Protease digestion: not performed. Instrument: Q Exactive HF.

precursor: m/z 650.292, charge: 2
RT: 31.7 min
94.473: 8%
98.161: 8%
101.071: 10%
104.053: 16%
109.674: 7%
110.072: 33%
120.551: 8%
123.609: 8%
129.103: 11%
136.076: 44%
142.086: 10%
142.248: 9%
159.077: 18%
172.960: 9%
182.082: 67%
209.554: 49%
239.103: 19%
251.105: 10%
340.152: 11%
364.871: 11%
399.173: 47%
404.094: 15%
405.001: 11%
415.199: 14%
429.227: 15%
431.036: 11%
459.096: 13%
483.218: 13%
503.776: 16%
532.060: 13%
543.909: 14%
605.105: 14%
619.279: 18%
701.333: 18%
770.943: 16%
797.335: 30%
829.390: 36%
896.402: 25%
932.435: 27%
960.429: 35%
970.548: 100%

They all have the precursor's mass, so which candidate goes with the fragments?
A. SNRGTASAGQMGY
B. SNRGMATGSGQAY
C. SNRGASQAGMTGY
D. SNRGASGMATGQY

Candidate C. b and y ions matched to peaks: 3 for A, 2 for B, 7 for C and 2 for D.

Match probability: 99%
Assignments:
101.071  imm. Q
104.053  imm. M
136.076  imm. Y
182.082  y1
239.103  y2
340.152  y3
415.199  b4
701.333  b7
829.390  b9
932.435  a10
960.429  b10